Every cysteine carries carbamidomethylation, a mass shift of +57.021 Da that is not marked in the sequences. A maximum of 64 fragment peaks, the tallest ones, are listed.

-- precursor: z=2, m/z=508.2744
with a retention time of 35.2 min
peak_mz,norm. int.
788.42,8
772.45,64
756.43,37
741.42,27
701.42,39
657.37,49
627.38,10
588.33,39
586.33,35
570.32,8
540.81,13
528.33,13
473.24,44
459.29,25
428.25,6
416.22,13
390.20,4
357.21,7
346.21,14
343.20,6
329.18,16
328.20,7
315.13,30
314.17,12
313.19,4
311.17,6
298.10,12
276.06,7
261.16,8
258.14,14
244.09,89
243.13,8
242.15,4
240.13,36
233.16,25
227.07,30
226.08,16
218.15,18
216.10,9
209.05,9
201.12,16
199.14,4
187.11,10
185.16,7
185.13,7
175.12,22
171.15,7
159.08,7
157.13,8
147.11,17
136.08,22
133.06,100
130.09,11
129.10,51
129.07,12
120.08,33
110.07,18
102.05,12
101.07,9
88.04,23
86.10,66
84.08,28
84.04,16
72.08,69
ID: DQALELQAK
Conf.: 0.99
Molecular formula: C43H74N12O16
Precursor mass error: -0.3 ppm
Backbone bonds with an ion: 7 of 8
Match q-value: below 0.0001
Measured neutral mass: 1014.534 Da
Fragment ions: b2 (244.09); L/I immonium (86.10); y7 (772.45); y1-H2O (129.10); y6 (701.42); y5 (588.33); b3 (315.13); b2-NH3 (227.07); K-NH3 immonium (84.08); y4 (459.29); a1 (88.04); y2 (218.15); y1 (147.11); E-H2O immonium (84.04); b2-H2O (226.08); y2-NH3 (201.12); y3-NH3 (329.18); y3 (346.21); E immonium (102.05); b3-NH3 (298.10); y1-NH3 (130.09); a2 (216.10); Q immonium (101.07); y3-H2O (328.20); QAL internal (313.19)
Probably co-isolated: GTVVAIGPGSR, 2+, precursor 507.29. Ions: b2 (159.08); y1 (175.12); b3 (258.14); b4 (357.21); y4 (416.22); b5 (428.25); y5 (473.24); y6 (586.33); y7 (657.37); y8 (756.43)

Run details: Species: Nasonia vitripennis. Digested with trypsin. Measurements were performed with Q Exactive HF as the instrument.